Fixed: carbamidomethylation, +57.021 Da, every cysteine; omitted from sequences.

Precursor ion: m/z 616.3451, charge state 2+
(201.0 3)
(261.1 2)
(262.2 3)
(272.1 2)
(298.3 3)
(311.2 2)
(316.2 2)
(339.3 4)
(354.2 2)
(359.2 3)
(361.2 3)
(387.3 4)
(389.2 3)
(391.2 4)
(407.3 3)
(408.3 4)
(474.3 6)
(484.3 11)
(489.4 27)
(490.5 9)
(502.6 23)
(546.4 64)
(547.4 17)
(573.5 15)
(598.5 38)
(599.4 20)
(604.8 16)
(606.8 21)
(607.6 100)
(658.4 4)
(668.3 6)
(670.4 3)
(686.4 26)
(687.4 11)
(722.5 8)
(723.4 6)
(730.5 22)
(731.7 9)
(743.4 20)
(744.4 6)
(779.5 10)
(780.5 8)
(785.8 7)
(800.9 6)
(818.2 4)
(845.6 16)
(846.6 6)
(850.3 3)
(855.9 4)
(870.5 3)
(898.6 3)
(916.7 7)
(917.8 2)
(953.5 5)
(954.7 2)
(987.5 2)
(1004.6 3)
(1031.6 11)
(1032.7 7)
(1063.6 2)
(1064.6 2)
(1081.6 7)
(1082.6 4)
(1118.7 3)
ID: LSDADLAGPLQK[+4.0251] (prob. 99%)
Theoretical neutral mass: 1230.6758 Da
Error: -0.1 ppm
Cleavages seen: 9 of 11
Protein: Condensin complex subunit 1 (NCAPD2, Q15021)
Protein positions: 441-452
Protein's organism: Homo sapiens
Precursor neutral mass: 1230.676 Da
Assignments: {"261.1": "y2-H2O", "262.2": "y2-NH3", "298.3": "b3-H2O", "316.2": "b3", "359.2": "a4", "387.3": "b4", "474.3": "a5", "484.3": "b5-H2O", "489.4": "y4", "490.5": "y4 isotope", "546.4": "y5", "547.4": "y5 isotope", "607.6": "p-H2O²⁺", "658.4": "a7", "668.3": "b7-H2O", "686.4": "b7", "687.4": "b7 isotope", "730.5": "y7", "731.7": "y7 isotope", "743.4": "b8", "744.4": "b8 isotope", "845.6": "y8", "846.6": "y8 isotope", "898.6": "y9-H2O", "916.7": "y9", "917.8": "y9 isotope", "953.5": "b10", "1031.6": "y10", "1032.7": "y10 isotope", "1063.6": "b11-H2O", "1081.6": "b11", "1082.6": "b11 isotope", "1118.7": "y11"}

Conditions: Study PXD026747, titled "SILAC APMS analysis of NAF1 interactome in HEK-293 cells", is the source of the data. Species of origin: Homo sapiens. The sample: strain: Flp-In T-REx 293; material: cells; time: 3 h induction. Proteins were proteolysed with trypsin. Instrument used: LTQ Orbitrap Elite. The fragment scans are low resolution (about ±0.5 m/z).